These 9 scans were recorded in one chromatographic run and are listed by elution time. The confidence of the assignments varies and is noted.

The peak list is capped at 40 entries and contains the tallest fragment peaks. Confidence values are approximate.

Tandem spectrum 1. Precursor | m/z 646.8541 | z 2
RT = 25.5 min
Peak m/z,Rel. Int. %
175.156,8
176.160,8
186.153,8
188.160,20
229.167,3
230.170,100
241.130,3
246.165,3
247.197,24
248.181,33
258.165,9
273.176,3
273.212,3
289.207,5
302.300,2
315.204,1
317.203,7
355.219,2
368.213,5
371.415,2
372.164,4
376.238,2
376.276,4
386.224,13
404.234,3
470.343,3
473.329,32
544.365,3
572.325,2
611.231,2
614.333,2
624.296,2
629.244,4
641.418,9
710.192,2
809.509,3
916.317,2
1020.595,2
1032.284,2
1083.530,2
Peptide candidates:
#1 [TMT6plex]-SS[Phospho]PAPAPK[TMT6plex] [0.98]
What each peak is: y1 (376.276) | y2 (473.329) | y3 (544.365) | y4 (641.418) | y6 (809.509) | b1 (317.203) | b2-H3PO4 (386.224) | a1 (289.207) | tag ion (230.170)

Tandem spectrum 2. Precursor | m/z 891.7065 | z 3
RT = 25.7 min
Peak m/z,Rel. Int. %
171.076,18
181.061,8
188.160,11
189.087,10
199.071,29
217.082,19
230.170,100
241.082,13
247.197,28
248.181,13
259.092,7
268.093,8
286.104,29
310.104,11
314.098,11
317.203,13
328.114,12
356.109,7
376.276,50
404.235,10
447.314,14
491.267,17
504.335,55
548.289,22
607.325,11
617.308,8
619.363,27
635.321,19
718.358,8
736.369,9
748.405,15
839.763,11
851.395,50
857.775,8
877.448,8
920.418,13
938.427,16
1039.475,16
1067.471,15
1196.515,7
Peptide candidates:
#1 [TMT6plex]-SSSGSTDSEESTDS[Phospho]EEEDGAK[TMT6plex] isolated at M+1 [0.35]
#2 [TMT6plex]-SSSGSTDSEES[Phospho]TDSEEEDGAK[TMT6plex] isolated at M+1 [0.35]
#3 [TMT6plex]-SSSGSTDSEEST[Phospho]DSEEEDGAK[TMT6plex] isolated at M+1 [0.25]
The doubt is over which residue is modified.
What each peak is (first sequence): y1 (376.276) | y2 (447.314) | y3 (504.335) | y4 (619.363) | y5 (748.405) | y6 (877.448) | b1 (317.203) | b2 (404.235) | b3 (491.267) | b4 (548.289) | b5 (635.321) | b6 (736.369) | b7 (851.395) | b8 (938.427) | b9 (1067.471) | b10 (1196.515) | b5-H2O (617.308) | b6-H2O (718.358) | b8-H2O (920.418) | a5 (607.325) | a9 (1039.475) | int(ST-H2O) (171.076) | int(ST) (189.087) | int(TD-H2O) (199.071) | int(TD) (217.082) | int(EE-H2O) (241.082) | int(EE) (259.092) | tag ion (230.170)

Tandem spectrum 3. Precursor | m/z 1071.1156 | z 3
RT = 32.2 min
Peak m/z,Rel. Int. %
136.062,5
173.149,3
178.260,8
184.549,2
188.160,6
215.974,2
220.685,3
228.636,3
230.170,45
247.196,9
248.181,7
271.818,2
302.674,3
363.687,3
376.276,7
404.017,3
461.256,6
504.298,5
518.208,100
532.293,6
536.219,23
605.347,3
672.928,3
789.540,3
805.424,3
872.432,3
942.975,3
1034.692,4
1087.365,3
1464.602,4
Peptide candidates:
#1 [TMT6plex]-SSGAPQDS[Phospho]DSSATC[Carbamidomethyl]SADEVDEAEGGDK[TMT6plex] isolated at M+1 [0.20]
#2 [TMT6plex]-SSGAPQDSDS[Phospho]SATC[Carbamidomethyl]SADEVDEAEGGDK[TMT6plex] isolated at M+1 [0.15]
#3 [TMT6plex]-SSGAPQDSDSSATC[Carbamidomethyl]S[Phospho]ADEVDEAEGGDK[TMT6plex] isolated at M+1 [0.10]
#4 [TMT6plex]-SSGAPQDSDSS[Phospho]ATC[Carbamidomethyl]SADEVDEAEGGDK[TMT6plex] isolated at M+1 [0.10]
The doubt is over which residue is modified.
What each peak is (first sequence): y1 (376.276) | y4 (605.347) | y6 (805.424) | b3 (461.256) | b4 (532.293) | b7 (872.432) | a4 (504.298) | tag ion (230.170)

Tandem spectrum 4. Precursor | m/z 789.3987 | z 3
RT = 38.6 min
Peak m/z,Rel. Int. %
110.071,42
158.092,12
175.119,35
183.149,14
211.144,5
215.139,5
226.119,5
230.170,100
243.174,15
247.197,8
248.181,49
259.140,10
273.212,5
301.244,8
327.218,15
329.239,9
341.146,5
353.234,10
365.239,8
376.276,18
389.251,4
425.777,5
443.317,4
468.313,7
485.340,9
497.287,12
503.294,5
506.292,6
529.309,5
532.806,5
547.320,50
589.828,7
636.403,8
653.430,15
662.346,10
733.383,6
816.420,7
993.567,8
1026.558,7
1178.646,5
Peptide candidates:
#1 [TMT6plex]-VRVS[Phospho]PQDANPLM[Oxidation]ANGTLTR isolated at M+1 [0.80]
What each peak is: y1 (175.119) | y3 (389.251) | y5 (547.320) | b1 (329.239) | b2 (485.340) | b2^2 (243.174) | y1-NH3 (158.092) | y2-NH3 (259.140) | y5-H2O (529.309) | b2-NH3 (468.313) | b4-H3PO4 (653.430) | b4-H3PO4^2 (327.218) | b7-H3PO4 (993.567) | b7-H3PO4^2 (497.287) | b8-H3PO4^2 (532.806) | b9-H3PO4 (1178.646) | b9-H3PO4^2 (589.828) | a1 (301.244) | int(PL-CO) (183.149) | int(PL) (211.144) | int(TL) (215.139) | int(PQ) (226.119) | int(PQD) (341.146) | tag ion (230.170)

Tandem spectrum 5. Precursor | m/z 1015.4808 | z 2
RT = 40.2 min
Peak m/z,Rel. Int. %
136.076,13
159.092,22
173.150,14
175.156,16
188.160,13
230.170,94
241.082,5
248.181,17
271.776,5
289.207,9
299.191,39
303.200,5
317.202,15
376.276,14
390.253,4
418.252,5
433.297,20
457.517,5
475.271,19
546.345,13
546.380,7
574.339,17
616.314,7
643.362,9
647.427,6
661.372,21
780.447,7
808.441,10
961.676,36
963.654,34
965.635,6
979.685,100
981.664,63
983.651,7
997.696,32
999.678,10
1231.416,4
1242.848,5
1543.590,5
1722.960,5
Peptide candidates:
#1 [TMT6plex]-SPSDS[Phospho]GYSYETIGK[TMT6plex] isolated at M+1 [0.50]
#2 [TMT6plex]-SPSDSGY[Phospho]SYETIGK[TMT6plex] isolated at M+1 [0.20]
#3 [TMT6plex]-SPSDSGYS[Phospho]YETIGK[TMT6plex] isolated at M+1 [0.10]
#4 [TMT6plex]-SPSDSGYSY[Phospho]ETIGK[TMT6plex] isolated at M+1 [0.05]
The doubt is over which residue is modified.
What each peak is (first sequence): y1 (376.276) | y2 (433.297) | y3 (546.380) | y4 (647.427) | b1 (317.202) | b4 (616.314) | a1 (289.207) | Y immonium (136.076) | tag ion (230.170)

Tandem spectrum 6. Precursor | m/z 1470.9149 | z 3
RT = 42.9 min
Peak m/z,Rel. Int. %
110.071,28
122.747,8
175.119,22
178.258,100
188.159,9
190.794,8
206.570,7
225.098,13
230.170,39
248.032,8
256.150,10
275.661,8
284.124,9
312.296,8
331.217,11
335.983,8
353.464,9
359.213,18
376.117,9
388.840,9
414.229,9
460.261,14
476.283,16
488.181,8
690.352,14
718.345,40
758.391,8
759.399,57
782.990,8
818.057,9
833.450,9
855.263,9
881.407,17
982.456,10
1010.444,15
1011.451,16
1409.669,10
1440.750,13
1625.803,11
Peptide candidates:
#1 [TMT6plex]-EETEYEYS[Phospho]GSEEEDDSHGEEGEPSS[Phospho]IM[Oxidation]NVPGESTLR isolated at M+1 [0.05]
#2 [TMT6plex]-EETEYEYS[Phospho]GSEEEDDSHGEEGEPS[Phospho]SIM[Oxidation]NVPGESTLR isolated at M+1 [0.05]
#3 [TMT6plex]-EETEYEYSGS[Phospho]EEEDDSHGEEGEPSS[Phospho]IM[Oxidation]NVPGESTLR isolated at M+1 [0.05]
#4 [TMT6plex]-EETEYEYSGSEEEDDS[Phospho]HGEEGEPSS[Phospho]IM[Oxidation]NVPGESTLR isolated at M+1 [0.05]
The doubt is over which residue is modified.
What each peak is (first sequence): y1 (175.119) | y4 (476.283) | y7 (759.399) | b1 (359.213) | b4 (718.345) | b5 (881.407) | b6 (1010.444) | a1 (331.217) | a2 (460.261) | a4 (690.352) | a6 (982.456) | int(GEP) (284.124) | H immonium (110.071) | tag ion (230.170) | b6 isotope (1011.451)

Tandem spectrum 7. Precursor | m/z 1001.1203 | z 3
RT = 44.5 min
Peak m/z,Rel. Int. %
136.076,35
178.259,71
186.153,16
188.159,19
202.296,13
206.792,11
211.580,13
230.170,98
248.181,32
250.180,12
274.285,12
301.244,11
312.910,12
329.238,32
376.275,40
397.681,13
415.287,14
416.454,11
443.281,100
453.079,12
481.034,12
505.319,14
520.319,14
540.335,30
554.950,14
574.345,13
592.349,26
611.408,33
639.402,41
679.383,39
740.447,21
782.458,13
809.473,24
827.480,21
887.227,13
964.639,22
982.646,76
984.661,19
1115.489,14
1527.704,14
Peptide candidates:
#1 [TMT6plex]-VNPVTSLS[Phospho]ENYTC[Carbamidomethyl]SDSEESSEK[TMT6plex] isolated at M+1 [0.45]
#2 [TMT6plex]-VNPVTSLSENYTC[Carbamidomethyl]SDS[Phospho]EESSEK[TMT6plex] isolated at M+1 [0.15]
#3 [TMT6plex]-VNPVTSLSENYTC[Carbamidomethyl]S[Phospho]DSEESSEK[TMT6plex] isolated at M+1 [0.10]
#4 [TMT6plex]-VNPVTSLSENY[Phospho]TC[Carbamidomethyl]SDSEESSEK[TMT6plex] isolated at M+1 [0.05]
The doubt is over which residue is modified.
What each peak is (first sequence): y1 (376.275) | y2 (505.319) | y3 (592.349) | y4 (679.383) | b1 (329.238) | b2 (443.281) | b3 (540.335) | b4 (639.402) | b5 (740.447) | b6 (827.480) | y3-H2O (574.345) | b6-H2O (809.473) | a1 (301.244) | a2 (415.287) | a4 (611.408) | Y immonium (136.076) | tag ion (230.170)

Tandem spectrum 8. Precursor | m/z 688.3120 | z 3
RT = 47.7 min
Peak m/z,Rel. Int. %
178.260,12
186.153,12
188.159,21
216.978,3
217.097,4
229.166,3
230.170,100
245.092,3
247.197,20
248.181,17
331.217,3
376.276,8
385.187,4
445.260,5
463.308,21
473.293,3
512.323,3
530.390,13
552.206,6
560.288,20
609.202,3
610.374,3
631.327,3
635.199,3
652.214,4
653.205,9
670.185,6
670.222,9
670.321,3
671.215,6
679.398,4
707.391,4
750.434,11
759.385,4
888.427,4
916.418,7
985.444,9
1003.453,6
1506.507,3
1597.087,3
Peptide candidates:
#1 [TMT6plex]-TNDAS[Phospho]SESIAS[Phospho]FSK[TMT6plex] isolated at M+1 [0.45]
#2 [TMT6plex]-TNDASS[Phospho]ESIAS[Phospho]FSK[TMT6plex] isolated at M+1 [0.35]
#3 [TMT6plex]-TNDASSES[Phospho]IAS[Phospho]FSK[TMT6plex] isolated at M+1 [0.10]
The doubt is over which residue is modified.
What each peak is (first sequence): y1 (376.276) | y2 (463.308) | y3 (610.374) | b1 (331.217) | b2 (445.260) | b3 (560.288) | b4 (631.327) | y4-H3PO4 (679.398) | y5-H3PO4 (750.434) | b7-H3PO4 (916.418) | b8-H3PO4 (1003.453) | tag ion (230.170)

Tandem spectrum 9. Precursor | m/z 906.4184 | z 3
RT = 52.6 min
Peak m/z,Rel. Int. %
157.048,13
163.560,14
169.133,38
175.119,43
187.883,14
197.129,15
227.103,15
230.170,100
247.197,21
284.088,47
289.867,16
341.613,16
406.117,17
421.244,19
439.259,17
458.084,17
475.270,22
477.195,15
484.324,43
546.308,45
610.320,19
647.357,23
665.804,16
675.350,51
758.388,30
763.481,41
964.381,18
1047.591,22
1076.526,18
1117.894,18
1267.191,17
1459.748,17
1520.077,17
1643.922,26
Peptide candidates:
#1 [TMT6plex]-SGTAET[Phospho]EPVEQDSSQPS[Phospho]LPLVR isolated at M+1 [0.50]
#2 [TMT6plex]-SGTAETEPVEQDS[Phospho]SQPS[Phospho]LPLVR isolated at M+1 [0.20]
#3 [TMT6plex]-SGTAETEPVEQDSS[Phospho]QPS[Phospho]LPLVR isolated at M+1 [0.15]
The doubt is over which residue is modified.
What each peak is (first sequence): y1 (175.119) | y4 (484.324) | b3 (475.270) | b4 (546.308) | b5 (675.350) | y7-H3PO4 (763.481) | b6-H3PO4 (758.388) | a5 (647.357) | tag ion (230.170)

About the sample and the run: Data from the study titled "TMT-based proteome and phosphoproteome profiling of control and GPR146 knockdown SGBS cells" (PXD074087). Species of origin: Homo sapiens. The study asks how the orphan receptor GPR146 shapes protein abundance and phosphorylation signalling in human SGBS preadipocytes. Control and GPR146 knockdown cells (three replicates each) were multiplexed with TMT6plex and analysed as total proteome input and as TiO2-enriched phosphopeptides, each fractionated by high-pH reversed phase. Urea lysis, TCEP/chloroacetamide, Lys-C/trypsin digestion, HLB desalting; TiO2 phosphopeptide enrichment; TMT6plex labelling, pooling, high-pH RP fractionation; nLC1000 with 50 cm EasySpray C18, 70 min gradient, Orbitrap Fusion Lumos DDA positive mode, HCD. The sample: strain: SGBS; material: preadipocyte cells; extract: TiO2-enriched phosphopeptides; multiplexed conditions: control and GPR146 knockdown, 3 replicates each. Proteolysis was carried out with trypsin. How were the spectra acquired? On Orbitrap Fusion Lumos, using HCD.